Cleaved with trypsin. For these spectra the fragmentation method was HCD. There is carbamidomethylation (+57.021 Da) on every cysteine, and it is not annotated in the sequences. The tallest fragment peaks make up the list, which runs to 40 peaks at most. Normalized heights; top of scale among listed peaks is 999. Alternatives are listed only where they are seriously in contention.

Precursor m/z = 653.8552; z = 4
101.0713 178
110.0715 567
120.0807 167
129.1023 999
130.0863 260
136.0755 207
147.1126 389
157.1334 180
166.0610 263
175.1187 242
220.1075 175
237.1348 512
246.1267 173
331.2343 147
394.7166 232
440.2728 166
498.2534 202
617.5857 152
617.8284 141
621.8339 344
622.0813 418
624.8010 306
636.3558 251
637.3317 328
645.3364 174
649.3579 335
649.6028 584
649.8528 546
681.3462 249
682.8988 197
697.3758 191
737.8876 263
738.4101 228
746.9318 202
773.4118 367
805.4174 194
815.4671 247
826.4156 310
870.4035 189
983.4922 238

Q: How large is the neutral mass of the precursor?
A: 2611.392 Da [(m/z − 1.00728) × 4].

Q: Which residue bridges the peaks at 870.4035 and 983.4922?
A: For a gap of 113.0887, the match is leucine or isoleucine (L/I), with residue mass 113.0841.

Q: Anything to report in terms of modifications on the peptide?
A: No, none.

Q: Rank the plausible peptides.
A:
1) EREQAQQLHQLLALKEQEHRK (confident, 99%)

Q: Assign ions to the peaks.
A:
129.1023  y1-H2O
649.6028  precursor-NH3++++
110.0715  Imm-H
649.8528  precursor-NH3++++ iso1
147.1126  y1
773.4118  b13++
649.3579  precursor-H2O++++
826.4156  y6
624.8010  b10++
737.8876  b12++
130.0863  y1-NH3
681.3462  b11++
815.4671  y13++
983.4922  b8
738.4101  y12-NH3++
746.9318  y12++
682.8988  y11++
697.3758  y5
870.4035  b7
101.0713  Imm-Q
440.2728  y3

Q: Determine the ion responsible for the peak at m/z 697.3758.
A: Assignment for m/z 697.3758: y5, i.e. the last 5 residues (QEHRK), charge 1+.

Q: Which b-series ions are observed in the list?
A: b7, b8, b10, b11, b12 and b13.

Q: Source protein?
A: Leucine-rich repeat and coiled-coil domain-containing protein 1 (LRRCC1, Q9C099), residues 570 to 590.

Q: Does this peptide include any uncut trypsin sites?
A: 3: after R2, K15 and R20.